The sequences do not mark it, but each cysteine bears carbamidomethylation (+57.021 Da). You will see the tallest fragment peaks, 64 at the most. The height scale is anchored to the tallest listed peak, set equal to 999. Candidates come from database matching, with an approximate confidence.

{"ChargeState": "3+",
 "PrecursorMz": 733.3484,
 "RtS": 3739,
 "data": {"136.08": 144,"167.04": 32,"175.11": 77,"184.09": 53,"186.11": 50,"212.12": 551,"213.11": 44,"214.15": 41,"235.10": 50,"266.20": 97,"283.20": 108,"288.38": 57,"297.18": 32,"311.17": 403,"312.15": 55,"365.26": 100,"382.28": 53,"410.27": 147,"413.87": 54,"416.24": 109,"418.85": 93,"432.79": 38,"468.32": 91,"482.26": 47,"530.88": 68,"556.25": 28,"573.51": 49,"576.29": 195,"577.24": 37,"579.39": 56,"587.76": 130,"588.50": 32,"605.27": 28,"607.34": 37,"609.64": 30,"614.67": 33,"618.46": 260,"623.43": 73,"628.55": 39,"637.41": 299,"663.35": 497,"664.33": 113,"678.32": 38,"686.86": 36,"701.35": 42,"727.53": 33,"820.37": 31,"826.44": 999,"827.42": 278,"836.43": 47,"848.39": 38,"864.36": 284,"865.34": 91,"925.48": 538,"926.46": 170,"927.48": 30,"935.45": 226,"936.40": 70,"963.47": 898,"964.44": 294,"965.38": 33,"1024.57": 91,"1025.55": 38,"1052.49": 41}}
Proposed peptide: DQDREGYVPNVVYSCGAIR
Reliability: 99%
PTMs: only the fixed ones
Elemental formula: C93H144N28O32S
Theoretical neutral mass: 2197.0222 Da
Matched intensity: 68%
Bonds covered: 11 of 18
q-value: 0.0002
Precursor neutral mass: 2197.023 Da
Residues whose order the peaks leave open: D1-G6, G16-I18
Explained peaks:
- y7, 826.44
- b8, 963.47
- y8, 925.48
- y6, 663.35
- b11^2, 637.41
- b8 M+1, 964.44
- b7, 864.36
- y7 M+1, 827.42
- y11^2, 618.46
- a8, 935.45
- y5, 576.29
- y8 M+1, 926.46
- imm(Y), 136.08
- b10^2, 587.76
- y6 M+1, 664.33
- y4, 416.24
- b7 M+1, 865.34
- y9, 1024.57
- y1, 175.11
- b9^2, 530.88
- b8^2, 482.26
- b6, 701.35
- y9 M+1, 1025.55
- b7^2, 432.79
- y5 M+1, 577.24
- b12^2, 686.86

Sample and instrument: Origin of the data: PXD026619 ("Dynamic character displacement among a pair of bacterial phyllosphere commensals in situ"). Organisms in this study: Rhizobium sp. Leaf68 and Sphingomonas sp. Leaf257. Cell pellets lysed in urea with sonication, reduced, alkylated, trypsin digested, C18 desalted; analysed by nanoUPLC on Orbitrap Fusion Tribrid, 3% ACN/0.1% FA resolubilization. The digestion used trypsin. The measurements used Orbitrap Fusion as the mass spectrometer and HCD for fragmentation. Low-resolution MS/MS; allow 0.5 m/z on fragment masses.